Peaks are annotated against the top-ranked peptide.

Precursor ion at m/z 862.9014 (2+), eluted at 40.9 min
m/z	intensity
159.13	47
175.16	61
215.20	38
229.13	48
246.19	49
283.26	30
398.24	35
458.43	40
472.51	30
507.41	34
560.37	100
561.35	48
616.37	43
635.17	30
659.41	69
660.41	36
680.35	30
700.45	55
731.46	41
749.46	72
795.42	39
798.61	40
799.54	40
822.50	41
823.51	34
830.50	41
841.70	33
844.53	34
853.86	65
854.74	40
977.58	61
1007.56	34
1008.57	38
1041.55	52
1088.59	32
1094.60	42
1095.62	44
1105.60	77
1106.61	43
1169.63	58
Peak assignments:
m/z 175.16: y1+
m/z 229.13: b2+
m/z 635.17: y10++
m/z 680.35: y5+
m/z 795.42: y6+
m/z 853.86: p-H2O++
m/z 1041.55: y8+
m/z 1169.63: y9+
Likeliest peptide: LDGNGVQFVDM[Oxidation]QTER
Probability correct: 99%
Runners-up: none
Formula: C71H113N21O27S; Calculated mass: 1723.7835 Da; Precursor error: +2.7 ppm; Share of listed intensity explained: 21%; Cleavages seen: 7 of 14; Protein: Uncharacterized protein (Tb11.47.0024, Q387C7); Taxon: Trypanosoma brucei; Precursor neutral mass: 1723.788 Da; Order taken from the database: L1-D2, G3-G5, F8-V9, M11-E14

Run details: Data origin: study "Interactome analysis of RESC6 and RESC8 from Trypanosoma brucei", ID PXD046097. The sample material stems from Trypanosoma brucei. The study asks how the organizer protein RESC14 shapes protein interactions within the RNA editing substrate binding complex in Trypanosoma brucei mitochondria. RESC6 and RESC8 were TurboID-tagged in a RESC14 RNAi background, biotinylated mitochondrial proteins were pulled down with streptavidin, and the parental 29-13 cells served as the negative control. Recorded for this sample: strain: procyclic form 29-13; material: mitochondrial extract; extract: streptavidin pulldown of biotinylated proteins; genotype: RESC8-TurboID, RESC14 RNAi. Protease for the digest: trypsin. Instrument used: Orbitrap Fusion Lumos. Fragmentation used: HCD. Expect fragment mass errors of up to 0.5 m/z.